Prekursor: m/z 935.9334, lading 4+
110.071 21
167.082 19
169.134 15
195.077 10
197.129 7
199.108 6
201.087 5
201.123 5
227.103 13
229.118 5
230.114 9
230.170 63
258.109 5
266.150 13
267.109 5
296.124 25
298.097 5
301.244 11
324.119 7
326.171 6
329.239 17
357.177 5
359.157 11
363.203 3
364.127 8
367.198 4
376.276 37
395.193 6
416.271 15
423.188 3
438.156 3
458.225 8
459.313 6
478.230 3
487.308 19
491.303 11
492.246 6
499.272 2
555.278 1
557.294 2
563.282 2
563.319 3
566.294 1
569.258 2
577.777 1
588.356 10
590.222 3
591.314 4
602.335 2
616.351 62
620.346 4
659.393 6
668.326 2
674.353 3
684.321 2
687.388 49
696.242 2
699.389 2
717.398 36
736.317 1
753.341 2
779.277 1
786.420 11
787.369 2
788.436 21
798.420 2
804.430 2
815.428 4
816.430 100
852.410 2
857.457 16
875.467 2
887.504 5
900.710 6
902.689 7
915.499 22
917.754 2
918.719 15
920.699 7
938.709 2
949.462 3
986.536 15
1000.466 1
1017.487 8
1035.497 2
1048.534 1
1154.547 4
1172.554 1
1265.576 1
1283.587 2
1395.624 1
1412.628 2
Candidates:
#1 [TMT6plex]-VSAEAEVAPVS[Phospho]PEVTQEVVEEHC[Carbamidomethyl]AS[Phospho]PEDK[TMT6plex] (likely, 75%)
#2 [TMT6plex]-VSAEAEVAPVS[Phospho]PEVT[Phospho]QEVVEEHC[Carbamidomethyl]ASPEDK[TMT6plex] (unlikely, 15%)
#3 [TMT6plex]-VSAEAEVAPVSPEVT[Phospho]QEVVEEHC[Carbamidomethyl]AS[Phospho]PEDK[TMT6plex] (unlikely, 10%)
Source protein: Microtubule-associated protein 1B (MAP1B, P46821)
Precursor neutral mass: 3739.704 Da
Assignments (first sequence): y1 = 376.276, y2 = 491.303, y3 = 620.346, y4 = 717.398, b1 = 329.239, b2 = 416.271, b3 = 487.308, b4 = 616.351, b5 = 687.388, b6 = 816.430, b7 = 915.499, b8 = 986.536, y3-H2O = 602.335, y4-H2O = 699.389, y5-H3PO4 = 786.420, y6-H3PO4 = 857.457, y7-H3PO4 = 1017.487, y8-H3PO4 = 1154.547, y8-H3PO4++ = 577.777, y9-H3PO4 = 1283.587, y10-H3PO4 = 1412.628, b6-H2O = 798.420, a1 = 301.244, a3 = 459.313, a4 = 588.356, a5 = 659.393, a6 = 788.436, a7 = 887.504, internal PV-CO = 169.134, internal PV = 197.129, internal PE-CO = 199.108, internal AE = 201.087, internal VT = 201.123, internal PE = 227.103, internal EV = 229.118, internal TQ = 230.114, internal QE = 258.109, internal EH = 267.109, internal HC[Carbamidomethyl] = 298.097, internal PEV = 326.171, internal QEV = 357.177, internal TQE = 359.157, internal PVS[Phospho] = 364.127, internal EVTQ = 458.225, internal PEVTQ = 555.278, internal PVS[Phospho]PE = 590.222, internal PEVTQE = 684.321, immonium H = 110.071, intact tag = 230.170

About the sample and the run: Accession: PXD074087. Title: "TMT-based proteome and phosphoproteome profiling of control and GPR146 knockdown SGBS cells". Species sampled: Homo sapiens. Experimental condition: strain: SGBS; material: preadipocyte cells; extract: TiO2-enriched phosphopeptides; multiplexed conditions: control and GPR146 knockdown, 3 replicates each. Digested with trypsin. Fragmentation was carried out by HCD, with Orbitrap Fusion Lumos as the instrument.